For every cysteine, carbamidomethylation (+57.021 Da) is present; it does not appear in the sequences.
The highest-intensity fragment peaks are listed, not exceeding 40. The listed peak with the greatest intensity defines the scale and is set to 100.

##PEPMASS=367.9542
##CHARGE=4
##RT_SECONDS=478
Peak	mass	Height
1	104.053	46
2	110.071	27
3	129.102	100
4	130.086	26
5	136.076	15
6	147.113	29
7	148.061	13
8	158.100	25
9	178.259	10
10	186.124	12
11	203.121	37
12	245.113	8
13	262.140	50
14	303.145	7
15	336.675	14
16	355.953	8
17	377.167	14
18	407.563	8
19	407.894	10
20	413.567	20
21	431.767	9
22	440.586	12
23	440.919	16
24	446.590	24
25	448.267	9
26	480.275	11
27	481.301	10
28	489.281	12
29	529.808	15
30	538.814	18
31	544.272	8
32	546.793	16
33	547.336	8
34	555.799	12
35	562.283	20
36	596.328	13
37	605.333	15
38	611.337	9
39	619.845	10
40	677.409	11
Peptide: MVYRKTKGKDDK [99%]
Formula: C63H109N19O19S | Error: +0.6 ppm | Matched intensity: 60%
Peak labels: 147.113 y1 +K, 262.140 y2 +D, 377.167 y3 +D, 562.283 y5 +GK, 619.845 y10^2, 413.567 y10^3, 446.590 y11^3 +V, 129.102 y1-18, 130.086 y1-17, 245.113 y2-17, 544.272 y5-18, 611.337 y10-17^2, 203.121 a2, 186.124 int KG, 448.267 int YRK, 547.336 int VYRK, 104.053 M immonium, 136.076 Y immonium

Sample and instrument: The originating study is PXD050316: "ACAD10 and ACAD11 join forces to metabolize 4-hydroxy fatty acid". organism=Homo sapiens. Conditions of this sample: material: cell lysate affinity pull-down; extract: anti-HA pull-down. The proteins had been digested by Glu-C. MS instrument: Orbitrap Fusion Lumos | fragmentation: HCD.